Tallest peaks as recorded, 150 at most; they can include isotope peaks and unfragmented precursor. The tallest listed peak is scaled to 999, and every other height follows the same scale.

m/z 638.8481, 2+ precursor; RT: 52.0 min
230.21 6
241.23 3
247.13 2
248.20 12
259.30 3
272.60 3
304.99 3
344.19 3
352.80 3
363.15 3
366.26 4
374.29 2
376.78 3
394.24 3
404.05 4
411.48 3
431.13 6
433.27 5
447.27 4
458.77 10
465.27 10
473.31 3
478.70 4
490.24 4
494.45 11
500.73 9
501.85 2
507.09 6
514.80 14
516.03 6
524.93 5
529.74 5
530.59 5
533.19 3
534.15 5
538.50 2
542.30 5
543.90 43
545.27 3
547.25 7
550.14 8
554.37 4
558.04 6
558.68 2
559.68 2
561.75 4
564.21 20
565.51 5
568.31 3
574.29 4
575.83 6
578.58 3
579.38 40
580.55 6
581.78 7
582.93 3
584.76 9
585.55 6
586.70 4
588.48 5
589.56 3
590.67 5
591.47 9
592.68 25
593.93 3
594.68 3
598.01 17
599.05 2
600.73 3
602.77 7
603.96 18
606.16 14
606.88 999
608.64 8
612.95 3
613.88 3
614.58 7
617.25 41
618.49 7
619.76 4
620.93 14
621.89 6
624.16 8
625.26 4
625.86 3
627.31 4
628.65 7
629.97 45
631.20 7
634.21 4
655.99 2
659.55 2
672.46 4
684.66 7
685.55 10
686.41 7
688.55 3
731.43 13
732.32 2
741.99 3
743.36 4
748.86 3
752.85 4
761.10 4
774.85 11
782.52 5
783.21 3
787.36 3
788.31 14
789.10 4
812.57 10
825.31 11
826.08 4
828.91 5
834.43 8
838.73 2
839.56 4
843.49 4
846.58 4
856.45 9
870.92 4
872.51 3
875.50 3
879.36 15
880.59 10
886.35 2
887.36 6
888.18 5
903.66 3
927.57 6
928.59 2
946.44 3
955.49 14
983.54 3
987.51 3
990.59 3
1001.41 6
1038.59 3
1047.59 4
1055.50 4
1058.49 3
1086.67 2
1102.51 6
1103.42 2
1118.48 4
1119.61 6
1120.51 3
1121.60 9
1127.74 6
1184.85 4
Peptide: (tmt)-GSGPGTGIVM(ox)R (low, 60%)
Peak assignments: 629.97 precursor-H2O++

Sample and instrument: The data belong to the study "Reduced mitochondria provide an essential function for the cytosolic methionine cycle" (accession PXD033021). Species sampled: Paratrimastix pyriformis. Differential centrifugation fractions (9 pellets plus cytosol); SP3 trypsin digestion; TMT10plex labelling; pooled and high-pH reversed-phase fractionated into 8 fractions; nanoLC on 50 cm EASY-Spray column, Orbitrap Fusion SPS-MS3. Experimental condition: material: cells; tmt channels: differential centrifugation subcellular fractions (LOPIT). Digest: trypsin. Setup: Orbitrap Fusion, CID. Low-resolution MS/MS; allow 0.5 m/z on fragment masses.